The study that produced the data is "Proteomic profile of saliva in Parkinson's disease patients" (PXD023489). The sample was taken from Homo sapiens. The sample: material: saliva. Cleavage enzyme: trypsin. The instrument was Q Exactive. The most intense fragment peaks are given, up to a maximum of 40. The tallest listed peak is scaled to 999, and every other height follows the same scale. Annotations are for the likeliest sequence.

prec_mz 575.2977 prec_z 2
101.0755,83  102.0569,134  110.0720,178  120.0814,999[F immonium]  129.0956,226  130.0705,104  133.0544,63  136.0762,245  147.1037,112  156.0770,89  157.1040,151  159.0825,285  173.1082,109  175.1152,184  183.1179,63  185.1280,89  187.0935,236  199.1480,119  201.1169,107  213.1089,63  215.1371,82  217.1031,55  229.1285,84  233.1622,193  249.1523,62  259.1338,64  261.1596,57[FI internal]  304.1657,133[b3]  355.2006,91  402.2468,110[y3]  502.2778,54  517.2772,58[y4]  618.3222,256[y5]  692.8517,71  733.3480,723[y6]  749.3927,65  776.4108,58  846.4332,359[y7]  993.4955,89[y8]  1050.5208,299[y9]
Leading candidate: VGFIDTDQVR, probability 99%
Calculated mass: 1148.5826 Da
Matched intensity: 47%
Bonds covered: 7 of 9
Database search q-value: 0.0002